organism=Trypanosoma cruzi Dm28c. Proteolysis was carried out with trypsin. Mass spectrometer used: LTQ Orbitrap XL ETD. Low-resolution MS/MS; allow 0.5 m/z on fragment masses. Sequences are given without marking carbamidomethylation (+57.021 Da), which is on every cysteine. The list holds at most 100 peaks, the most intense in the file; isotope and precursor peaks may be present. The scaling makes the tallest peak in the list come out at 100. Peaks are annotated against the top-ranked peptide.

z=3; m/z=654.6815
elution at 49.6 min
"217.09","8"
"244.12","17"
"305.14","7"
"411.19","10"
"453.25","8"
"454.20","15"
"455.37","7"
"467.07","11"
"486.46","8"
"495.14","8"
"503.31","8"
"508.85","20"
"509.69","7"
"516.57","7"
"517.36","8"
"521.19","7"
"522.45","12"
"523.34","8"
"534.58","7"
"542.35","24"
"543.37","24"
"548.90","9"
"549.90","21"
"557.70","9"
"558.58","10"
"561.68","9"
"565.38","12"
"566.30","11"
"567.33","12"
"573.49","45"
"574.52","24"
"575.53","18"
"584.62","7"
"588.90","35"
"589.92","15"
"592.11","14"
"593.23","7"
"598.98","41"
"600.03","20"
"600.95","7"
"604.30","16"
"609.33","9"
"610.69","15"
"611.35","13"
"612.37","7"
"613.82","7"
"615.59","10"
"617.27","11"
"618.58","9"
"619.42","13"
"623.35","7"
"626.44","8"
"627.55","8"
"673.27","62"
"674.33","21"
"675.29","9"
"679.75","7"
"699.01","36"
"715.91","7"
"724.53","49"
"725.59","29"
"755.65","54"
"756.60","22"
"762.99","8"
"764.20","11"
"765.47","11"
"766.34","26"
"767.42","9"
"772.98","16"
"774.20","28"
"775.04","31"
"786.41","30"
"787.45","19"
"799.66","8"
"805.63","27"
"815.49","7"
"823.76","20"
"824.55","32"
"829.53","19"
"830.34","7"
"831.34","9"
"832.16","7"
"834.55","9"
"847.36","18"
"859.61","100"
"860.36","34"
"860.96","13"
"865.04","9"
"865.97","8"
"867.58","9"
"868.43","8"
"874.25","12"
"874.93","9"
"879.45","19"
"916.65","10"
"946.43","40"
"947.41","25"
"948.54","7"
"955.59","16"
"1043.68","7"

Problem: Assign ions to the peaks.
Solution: y3 +ASK (305.14), y7 (673.27), y8 +L (786.41), y9 +C (946.43), y10(2+) +H (542.35), y11(2+) +L (598.98), y13(2+) +AE (699.01), y14(2+) +L (755.65), y16(2+) +AH (859.61), y16(3+) (573.49), b4 (453.25), b7 +LAE (766.34), b8 +L (879.45), b9(2+) +H (508.85), b10(2+) +C (588.90), b14(2+) (772.98), b15(2+) +L (829.53), b16(2+) +A (865.04), y7 iso1 (674.33), b7 iso1 (767.42), y8 iso1 (787.45), y9 iso1 (947.41)

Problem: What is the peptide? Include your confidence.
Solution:
1. MIAHLAELHCLPSALASK - 99%

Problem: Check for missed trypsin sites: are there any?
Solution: None present.

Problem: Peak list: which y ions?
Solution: y3, y7, y8, y9, y10, y11, y13, y14 and y16.

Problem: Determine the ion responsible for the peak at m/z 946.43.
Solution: The peak at m/z 946.43 is y9: the last 9 residues (CLPSALASK), charge 1+.